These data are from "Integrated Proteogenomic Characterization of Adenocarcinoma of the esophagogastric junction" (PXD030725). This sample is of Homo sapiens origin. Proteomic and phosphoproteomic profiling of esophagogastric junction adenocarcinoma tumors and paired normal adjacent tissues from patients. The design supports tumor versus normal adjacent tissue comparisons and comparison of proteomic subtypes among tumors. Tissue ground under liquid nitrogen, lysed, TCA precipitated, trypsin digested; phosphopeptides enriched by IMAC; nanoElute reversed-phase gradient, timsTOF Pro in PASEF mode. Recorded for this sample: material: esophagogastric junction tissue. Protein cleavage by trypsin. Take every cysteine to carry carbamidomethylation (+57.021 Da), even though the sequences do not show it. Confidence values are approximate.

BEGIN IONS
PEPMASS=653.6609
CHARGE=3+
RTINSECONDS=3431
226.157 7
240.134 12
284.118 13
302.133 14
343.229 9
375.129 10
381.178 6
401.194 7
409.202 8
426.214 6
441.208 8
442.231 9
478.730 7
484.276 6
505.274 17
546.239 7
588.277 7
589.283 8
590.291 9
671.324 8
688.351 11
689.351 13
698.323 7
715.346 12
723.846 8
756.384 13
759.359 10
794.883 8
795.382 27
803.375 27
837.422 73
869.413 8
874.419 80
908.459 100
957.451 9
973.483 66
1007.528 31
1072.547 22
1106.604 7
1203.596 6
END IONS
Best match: LSGIAAENMVVADVYNHR
Assignment confidence: 99%
Other possibilities: none in contention
PTMs: none | Molecular formula: C84H135N25O27S | Mass error: -3.6 ppm | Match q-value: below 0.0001 | Protein match: Ubiquitin carboxyl-terminal hydrolase 4 (USP4, Q13107) | Protein positions: 525-542 | Observed mass: 1957.961 Da | Order not fixed by the main ion series: L1-I4, E7-N8, N16-R18
Assignments: y3 +NHR 426.214, y4 +Y 589.283, y5 +V 688.351, y6 +D 803.375, y7 +A 874.419, y8 +V 973.483, y9 +V 1072.547, y10 +M 1203.596, y12++ +EN 723.846, y13++ +A 759.359, y14++ +A 794.883, b8 756.384, y3-NH3 409.202, y5-NH3 671.324, y8-NH3++ 478.730, b3-H2O 240.134, b9-H2O 869.413, int. ENM 375.129